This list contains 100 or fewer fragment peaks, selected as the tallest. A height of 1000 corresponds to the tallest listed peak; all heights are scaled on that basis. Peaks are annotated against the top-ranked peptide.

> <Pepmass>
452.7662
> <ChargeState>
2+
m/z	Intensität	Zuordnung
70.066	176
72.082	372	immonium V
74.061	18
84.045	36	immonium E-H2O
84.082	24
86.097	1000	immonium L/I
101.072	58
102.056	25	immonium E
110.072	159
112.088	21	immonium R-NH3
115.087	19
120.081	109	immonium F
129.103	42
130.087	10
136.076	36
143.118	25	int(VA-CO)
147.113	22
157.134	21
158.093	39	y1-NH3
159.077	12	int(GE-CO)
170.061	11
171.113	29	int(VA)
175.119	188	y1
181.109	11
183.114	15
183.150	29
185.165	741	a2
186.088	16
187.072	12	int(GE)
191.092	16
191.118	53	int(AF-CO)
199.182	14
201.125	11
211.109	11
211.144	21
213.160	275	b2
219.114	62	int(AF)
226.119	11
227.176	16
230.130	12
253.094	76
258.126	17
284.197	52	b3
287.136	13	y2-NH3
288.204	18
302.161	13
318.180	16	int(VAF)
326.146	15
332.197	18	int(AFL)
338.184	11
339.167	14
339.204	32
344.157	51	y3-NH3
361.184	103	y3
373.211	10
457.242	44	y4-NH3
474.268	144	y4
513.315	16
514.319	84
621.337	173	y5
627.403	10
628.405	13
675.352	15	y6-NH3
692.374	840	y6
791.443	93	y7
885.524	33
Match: LVAFLGER (firm)
PTMs: none; Monoisotopic mass: 903.5178 Da; Share of listed intensity explained: 80%; Bonds covered: 6 of 7; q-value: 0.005; Protein's organism: Streptomyces rimosus; Stretches of unproven order: G6-E7

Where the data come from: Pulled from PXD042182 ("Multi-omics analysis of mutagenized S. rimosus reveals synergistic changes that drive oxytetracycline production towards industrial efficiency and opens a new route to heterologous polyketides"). Taxonomy: Streptomyces rimosus subsp. rimosus. Experimental condition: material: cells. Proteins were proteolysed with trypsin. The measurements were made on Q Exactive HF. Peaks come from MaxQuant's processed lists, in which most multiply charged fragments are given as 1+.